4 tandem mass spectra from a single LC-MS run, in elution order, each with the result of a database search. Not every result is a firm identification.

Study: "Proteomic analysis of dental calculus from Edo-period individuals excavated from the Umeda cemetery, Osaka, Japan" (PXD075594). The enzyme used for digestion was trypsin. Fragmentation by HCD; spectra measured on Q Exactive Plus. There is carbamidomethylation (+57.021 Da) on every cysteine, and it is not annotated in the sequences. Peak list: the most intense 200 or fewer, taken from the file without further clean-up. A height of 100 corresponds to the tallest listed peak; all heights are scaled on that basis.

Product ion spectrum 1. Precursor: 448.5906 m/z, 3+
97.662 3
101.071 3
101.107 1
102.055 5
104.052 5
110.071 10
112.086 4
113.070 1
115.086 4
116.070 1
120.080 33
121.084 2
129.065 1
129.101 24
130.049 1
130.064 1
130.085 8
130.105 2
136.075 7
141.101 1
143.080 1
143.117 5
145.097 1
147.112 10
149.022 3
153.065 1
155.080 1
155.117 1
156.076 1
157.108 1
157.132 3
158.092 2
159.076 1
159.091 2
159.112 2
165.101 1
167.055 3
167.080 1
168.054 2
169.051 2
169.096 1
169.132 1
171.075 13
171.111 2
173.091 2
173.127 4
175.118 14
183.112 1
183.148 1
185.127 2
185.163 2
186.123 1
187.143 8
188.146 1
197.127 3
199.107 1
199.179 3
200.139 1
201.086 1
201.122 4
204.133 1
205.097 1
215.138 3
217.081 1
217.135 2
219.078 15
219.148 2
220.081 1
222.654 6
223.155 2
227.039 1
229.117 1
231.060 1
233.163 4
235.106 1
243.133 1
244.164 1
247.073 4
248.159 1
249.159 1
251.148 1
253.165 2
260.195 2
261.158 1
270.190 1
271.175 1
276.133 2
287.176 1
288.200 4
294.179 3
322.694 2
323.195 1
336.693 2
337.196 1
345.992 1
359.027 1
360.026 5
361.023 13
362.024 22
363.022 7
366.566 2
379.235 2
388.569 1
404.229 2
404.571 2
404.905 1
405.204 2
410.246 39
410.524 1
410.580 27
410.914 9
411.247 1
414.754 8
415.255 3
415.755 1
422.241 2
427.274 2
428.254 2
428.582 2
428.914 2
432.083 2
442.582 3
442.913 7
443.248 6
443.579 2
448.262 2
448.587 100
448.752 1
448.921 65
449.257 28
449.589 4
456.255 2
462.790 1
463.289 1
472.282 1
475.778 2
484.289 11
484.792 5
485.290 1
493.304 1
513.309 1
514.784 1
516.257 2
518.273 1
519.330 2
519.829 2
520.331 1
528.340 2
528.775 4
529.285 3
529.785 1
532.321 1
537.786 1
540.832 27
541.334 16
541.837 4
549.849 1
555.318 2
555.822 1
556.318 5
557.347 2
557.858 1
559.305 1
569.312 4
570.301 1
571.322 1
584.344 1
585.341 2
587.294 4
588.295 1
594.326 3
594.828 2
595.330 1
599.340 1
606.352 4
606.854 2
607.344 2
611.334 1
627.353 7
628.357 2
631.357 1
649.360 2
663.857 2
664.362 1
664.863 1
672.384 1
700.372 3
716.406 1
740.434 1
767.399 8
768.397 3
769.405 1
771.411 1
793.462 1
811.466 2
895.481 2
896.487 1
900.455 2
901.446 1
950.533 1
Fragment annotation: 175.118 y1 | 288.200 y2 | 222.654 y3^2 | 287.176 y4^2 | 322.694 y5^2 | 379.235 y6^2 | 414.754 y7^2 | 366.566 y9^3 | 410.246 y10^3 | 247.073 b2 | 516.257 b4 | 587.294 b5 | 700.372 b6 | 771.411 b7 | 900.455 b8 | 157.108 y1-H2O | 158.092 y1-NH3 | 270.190 y2-H2O | 271.175 y2-NH3 | 427.274 y3-NH3 | 556.318 y4-NH3 | 627.353 y5-NH3 | 740.434 y6-NH3 | 811.466 y7-NH3 | 484.289 y8-NH3^2 | 540.832 y9-NH3^2 | 606.352 y10-NH3^2 | 219.078 a2 | 672.384 a6 | 442.582 precursor-H2O^3 | 442.913 precursor-NH3^3 | 448.587 precursor^3 | 104.052 immonium M | 112.086 immonium R-NH3 | 220.081 a2 isotope | 223.155 y3^2 isotope | 323.195 y5^2 isotope | 410.580 y10^3 isotope | 410.914 y10^3 2nd isotope | 411.247 y10^3 3rd isotope | 415.255 y7^2 isotope | 415.755 y7^2 2nd isotope | 443.248 precursor-NH3^3 isotope | 443.579 precursor-NH3^3 2nd isotope | 448.921 precursor^3 isotope | 449.257 precursor^3 2nd isotope | 449.589 precursor^3 3rd isotope | 484.792 y8-NH3^2 isotope | 485.290 y8-NH3^2 2nd isotope | 541.334 y9-NH3^2 isotope | 541.837 y9-NH3^2 2nd isotope | 588.295 b5 isotope | 606.854 y10-NH3^2 isotope | 628.357 y5-NH3 isotope
Top candidate: DMLRALAQ[Deamidated]RLR
Assignment confidence: 0.99
Molecular formula: C56H102N20O16S
Explained intensity: 55%
Cleavages seen: 9 of 10
Measured neutral mass: 1342.750 Da

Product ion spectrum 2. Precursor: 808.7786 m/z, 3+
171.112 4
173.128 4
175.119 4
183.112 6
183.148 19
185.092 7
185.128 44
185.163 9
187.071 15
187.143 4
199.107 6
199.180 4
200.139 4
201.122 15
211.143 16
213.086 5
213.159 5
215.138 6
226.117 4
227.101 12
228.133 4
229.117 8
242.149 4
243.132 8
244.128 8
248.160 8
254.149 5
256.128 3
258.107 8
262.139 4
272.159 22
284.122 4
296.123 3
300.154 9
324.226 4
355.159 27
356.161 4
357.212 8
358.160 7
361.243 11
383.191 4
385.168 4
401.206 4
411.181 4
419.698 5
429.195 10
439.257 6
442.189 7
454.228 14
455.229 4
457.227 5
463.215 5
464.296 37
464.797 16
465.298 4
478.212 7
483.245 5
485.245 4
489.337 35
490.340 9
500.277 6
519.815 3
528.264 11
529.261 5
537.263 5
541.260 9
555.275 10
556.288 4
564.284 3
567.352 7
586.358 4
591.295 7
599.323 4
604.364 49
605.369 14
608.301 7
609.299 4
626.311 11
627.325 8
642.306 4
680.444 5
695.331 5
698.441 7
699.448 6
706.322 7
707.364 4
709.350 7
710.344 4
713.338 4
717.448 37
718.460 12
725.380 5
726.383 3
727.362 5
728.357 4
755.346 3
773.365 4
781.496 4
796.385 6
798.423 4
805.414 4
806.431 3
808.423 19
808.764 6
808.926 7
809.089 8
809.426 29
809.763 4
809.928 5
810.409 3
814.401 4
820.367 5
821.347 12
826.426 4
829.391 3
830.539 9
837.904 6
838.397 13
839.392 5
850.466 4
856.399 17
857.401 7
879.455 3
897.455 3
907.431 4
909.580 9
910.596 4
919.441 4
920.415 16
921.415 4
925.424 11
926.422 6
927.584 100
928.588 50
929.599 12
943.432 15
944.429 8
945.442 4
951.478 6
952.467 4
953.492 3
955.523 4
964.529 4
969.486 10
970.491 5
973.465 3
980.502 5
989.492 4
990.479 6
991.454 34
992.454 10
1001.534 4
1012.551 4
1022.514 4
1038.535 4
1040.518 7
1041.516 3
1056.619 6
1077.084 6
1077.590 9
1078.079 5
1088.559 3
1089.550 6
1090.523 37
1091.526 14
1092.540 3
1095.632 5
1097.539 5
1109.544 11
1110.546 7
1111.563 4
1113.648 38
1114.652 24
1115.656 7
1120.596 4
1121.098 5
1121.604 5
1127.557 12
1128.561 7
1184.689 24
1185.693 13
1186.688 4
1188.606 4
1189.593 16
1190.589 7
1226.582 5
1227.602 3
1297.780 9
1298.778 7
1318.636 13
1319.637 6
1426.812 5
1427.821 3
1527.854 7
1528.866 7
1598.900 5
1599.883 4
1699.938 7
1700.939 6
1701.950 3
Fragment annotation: none
Top candidate: unidentified
Measured neutral mass: 2423.314 Da

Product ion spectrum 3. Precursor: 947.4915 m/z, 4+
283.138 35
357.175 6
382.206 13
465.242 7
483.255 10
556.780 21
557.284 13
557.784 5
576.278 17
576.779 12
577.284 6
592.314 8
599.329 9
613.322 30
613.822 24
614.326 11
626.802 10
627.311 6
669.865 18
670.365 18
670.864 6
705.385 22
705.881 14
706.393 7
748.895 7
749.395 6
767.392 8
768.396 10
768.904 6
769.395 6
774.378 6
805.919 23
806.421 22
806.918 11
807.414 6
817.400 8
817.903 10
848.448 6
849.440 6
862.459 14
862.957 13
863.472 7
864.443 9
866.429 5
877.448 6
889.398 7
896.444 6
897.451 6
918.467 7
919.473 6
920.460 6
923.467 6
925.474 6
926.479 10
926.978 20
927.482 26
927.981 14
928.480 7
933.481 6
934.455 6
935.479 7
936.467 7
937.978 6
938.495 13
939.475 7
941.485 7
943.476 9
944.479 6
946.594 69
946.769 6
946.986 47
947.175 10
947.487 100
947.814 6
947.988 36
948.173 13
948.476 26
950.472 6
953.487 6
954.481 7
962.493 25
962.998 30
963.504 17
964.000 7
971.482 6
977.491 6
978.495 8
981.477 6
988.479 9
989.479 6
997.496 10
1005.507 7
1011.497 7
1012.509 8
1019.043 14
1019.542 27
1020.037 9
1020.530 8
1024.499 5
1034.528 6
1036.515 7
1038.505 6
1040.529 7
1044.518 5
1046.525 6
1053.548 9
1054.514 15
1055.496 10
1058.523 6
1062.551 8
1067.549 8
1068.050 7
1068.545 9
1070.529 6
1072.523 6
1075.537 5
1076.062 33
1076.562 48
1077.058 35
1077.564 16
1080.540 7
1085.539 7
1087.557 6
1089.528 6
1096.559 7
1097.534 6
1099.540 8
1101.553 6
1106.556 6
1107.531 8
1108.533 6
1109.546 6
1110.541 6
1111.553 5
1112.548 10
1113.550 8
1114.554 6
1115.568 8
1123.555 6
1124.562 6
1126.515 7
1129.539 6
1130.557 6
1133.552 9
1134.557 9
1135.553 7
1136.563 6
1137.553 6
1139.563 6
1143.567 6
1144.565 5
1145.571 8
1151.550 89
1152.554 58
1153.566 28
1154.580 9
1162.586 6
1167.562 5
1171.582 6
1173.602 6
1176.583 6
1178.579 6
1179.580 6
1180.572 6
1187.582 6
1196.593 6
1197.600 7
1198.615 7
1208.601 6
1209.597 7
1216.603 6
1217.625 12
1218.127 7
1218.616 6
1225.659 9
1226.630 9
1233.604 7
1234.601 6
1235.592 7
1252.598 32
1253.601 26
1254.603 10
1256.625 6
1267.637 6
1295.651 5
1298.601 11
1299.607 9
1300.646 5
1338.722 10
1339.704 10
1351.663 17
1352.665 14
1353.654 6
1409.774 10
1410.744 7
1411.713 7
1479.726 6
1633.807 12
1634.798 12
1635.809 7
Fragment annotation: 767.392 y7 | 896.444 y8 | 1054.514 y10 | 1151.550 y11 | 576.278 y11^2 | 1252.598 y12 | 626.802 y12^2 | 1351.663 y13 | 1479.726 y14 | 1633.807 y16 | 817.400 y16^2 | 1087.557 y21^2 | 1112.548 b10 | 556.780 b10^2 | 613.322 b11^2 | 1338.722 b12 | 669.865 b12^2 | 1409.774 b13 | 705.385 b13^2 | 748.895 b14^2 | 805.919 b16^2 | 862.459 b17^2 | 926.978 b18^2 | 962.493 b19^2 | 1019.043 b20^2 | 1076.062 b21^2 | 1133.552 y11-H2O | 1235.592 y12-NH3 | 1107.531 y22-NH3^2 | 1179.580 y24-NH3^2 | 981.477 b9-NH3 | 1208.601 b11-NH3 | 768.396 b15-H2O^2 | 918.467 b18-NH3^2 | 953.487 b19-H2O^2 | 1067.549 b21-NH3^2 | 1115.568 b22-H2O^2 | 283.138 internal PGQ | 357.175 internal GGIE | 382.206 internal LNPG | 483.255 internal PGQVT | 557.284 b10^2 isotope | 557.784 b10^2 2nd isotope | 576.779 y11^2 isotope | 577.284 y11^2 2nd isotope | 613.822 b11^2 isotope | 614.326 b11^2 2nd isotope | 670.365 b12^2 isotope | 670.864 b12^2 2nd isotope | 705.881 b13^2 isotope | 749.395 b14^2 isotope | 768.904 b15-H2O^2 isotope | 806.421 b16^2 isotope | 806.918 b16^2 2nd isotope | 807.414 b16^2 3rd isotope | 817.903 y16^2 isotope | 862.957 b17^2 isotope | 897.451 y8 isotope | 927.482 b18^2 isotope | 927.981 b18^2 2nd isotope | 928.480 b18^2 3rd isotope | 962.998 b19^2 isotope | 963.504 b19^2 2nd isotope | 964.000 b19^2 3rd isotope | 1019.542 b20^2 isotope | 1020.037 b20^2 2nd isotope | 1020.530 b20^2 3rd isotope | 1068.050 b21-NH3^2 isotope | 1068.545 b21-NH3^2 2nd isotope | 1076.562 b21^2 isotope | 1077.058 b21^2 2nd isotope | 1077.564 b21^2 3rd isotope | 1113.550 b10 isotope | 1114.554 b10 2nd isotope | 1134.557 y11-H2O isotope | 1135.553 y11-H2O 2nd isotope | 1136.563 y11-H2O 3rd isotope | 1152.554 y11 isotope | 1153.566 y11 2nd isotope | 1154.580 y11 3rd isotope | 1209.597 b11-NH3 isotope | 1253.601 y12 isotope | 1254.603 y12 2nd isotope | 1352.665 y13 isotope | 1634.798 y16 isotope | 1635.809 y16 2nd isotope
Top candidate: HNIRTGFATNLLASGGIEALNPGQVTPGTEEFTTAAK picked at isotope +3
Assignment confidence: 0.85
Runners-up: HNIRTGFATNLLASGGIEALN[Deamidated]PGQVTPGTEEFTTAAK picked at isotope +2 (0.15)
Molecular formula: C165H263N47O55
Explained intensity: 56%
Cleavages seen: 18 of 36
Measured neutral mass: 3785.937 Da (M+3 peak)

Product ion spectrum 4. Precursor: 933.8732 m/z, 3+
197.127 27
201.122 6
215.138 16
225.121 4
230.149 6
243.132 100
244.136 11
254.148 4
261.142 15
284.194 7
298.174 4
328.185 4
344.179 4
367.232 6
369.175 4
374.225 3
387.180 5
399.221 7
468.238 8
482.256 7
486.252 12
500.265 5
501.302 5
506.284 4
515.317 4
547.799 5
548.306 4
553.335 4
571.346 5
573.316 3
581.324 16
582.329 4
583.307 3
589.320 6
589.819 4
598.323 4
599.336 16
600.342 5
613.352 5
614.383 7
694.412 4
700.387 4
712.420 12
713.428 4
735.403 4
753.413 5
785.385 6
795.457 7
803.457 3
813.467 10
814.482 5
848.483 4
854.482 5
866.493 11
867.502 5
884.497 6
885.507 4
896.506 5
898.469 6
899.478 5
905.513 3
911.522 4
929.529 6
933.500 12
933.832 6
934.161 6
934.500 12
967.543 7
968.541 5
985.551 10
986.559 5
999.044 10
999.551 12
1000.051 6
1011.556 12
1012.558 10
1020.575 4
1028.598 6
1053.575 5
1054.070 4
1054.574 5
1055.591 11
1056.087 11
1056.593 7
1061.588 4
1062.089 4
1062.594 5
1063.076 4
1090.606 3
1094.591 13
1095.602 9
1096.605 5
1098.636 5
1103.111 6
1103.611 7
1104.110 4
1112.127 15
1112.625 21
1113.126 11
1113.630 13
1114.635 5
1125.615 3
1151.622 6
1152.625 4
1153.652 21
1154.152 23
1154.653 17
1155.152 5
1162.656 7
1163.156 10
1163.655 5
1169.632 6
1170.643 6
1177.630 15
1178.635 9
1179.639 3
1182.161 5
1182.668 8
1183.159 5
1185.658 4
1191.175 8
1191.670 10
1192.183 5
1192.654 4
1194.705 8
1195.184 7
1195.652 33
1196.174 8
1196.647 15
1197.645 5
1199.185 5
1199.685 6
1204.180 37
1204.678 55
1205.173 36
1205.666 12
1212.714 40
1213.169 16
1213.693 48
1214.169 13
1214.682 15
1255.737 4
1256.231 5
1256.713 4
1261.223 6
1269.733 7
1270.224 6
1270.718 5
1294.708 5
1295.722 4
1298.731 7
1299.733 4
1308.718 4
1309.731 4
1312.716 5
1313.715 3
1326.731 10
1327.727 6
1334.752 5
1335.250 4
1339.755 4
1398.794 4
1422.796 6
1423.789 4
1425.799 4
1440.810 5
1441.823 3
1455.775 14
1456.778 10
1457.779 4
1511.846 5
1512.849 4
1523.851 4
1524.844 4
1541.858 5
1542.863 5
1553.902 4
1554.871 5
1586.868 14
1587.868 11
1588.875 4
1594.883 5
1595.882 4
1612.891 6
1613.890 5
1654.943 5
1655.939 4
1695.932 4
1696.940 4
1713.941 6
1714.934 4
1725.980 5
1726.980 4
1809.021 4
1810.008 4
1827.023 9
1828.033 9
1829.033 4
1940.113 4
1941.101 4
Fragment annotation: 261.142 y2 | 374.225 y3 | 1269.733 y11 | 1586.868 y14 | 284.194 b3 | 399.221 b4 | 486.252 b5 | 599.336 b6 | 712.420 b7 | 813.467 b8 | 884.497 b9 | 985.551 b10 | 1212.714 b12 | 999.044 b19^2 | 1055.591 b20^2 | 1112.127 b21^2 | 1162.656 b22^2 | 1213.169 b23^2 | 243.132 y2-H2O | 1298.731 y24-H2O^2 | 468.238 b5-H2O | 581.324 b6-H2O | 694.412 b7-H2O | 795.457 b8-H2O | 866.493 b9-H2O | 967.543 b10-H2O | 1194.705 b12-H2O | 1511.846 b15-H2O | 1204.180 b23-H2O^2 | 1261.223 b24-NH3^2 | 197.127 internal VP | 201.122 internal SI | 215.138 internal LT | 230.149 internal TK | 254.148 internal VPG | 328.185 internal LVD | 344.179 internal TIE | 244.136 y2-H2O isotope | 582.329 b6-H2O isotope | 600.342 b6 isotope | 713.428 b7 isotope | 867.502 b9-H2O isotope | 885.507 b9 isotope | 968.541 b10-H2O isotope | 986.559 b10 isotope | 999.551 b19^2 isotope | 1000.051 b19^2 2nd isotope | 1056.087 b20^2 isotope | 1056.593 b20^2 2nd isotope | 1112.625 b21^2 isotope | 1113.126 b21^2 2nd isotope | 1113.630 b21^2 3rd isotope | 1163.156 b22^2 isotope | 1163.655 b22^2 2nd isotope | 1204.678 b23-H2O^2 isotope | 1205.173 b23-H2O^2 2nd isotope | 1205.666 b23-H2O^2 3rd isotope | 1512.849 b15-H2O isotope | 1587.868 y14 isotope | 1588.875 y14 2nd isotope
Top candidate: ALVDSILTATKVPGYVRPDLLTTIEL picked at isotope +1
Assignment confidence: 0.99
Molecular formula: C128H216N30O39
Explained intensity: 46%
Cleavages seen: 16 of 25
Measured neutral mass: 2798.598 Da (M+1 peak)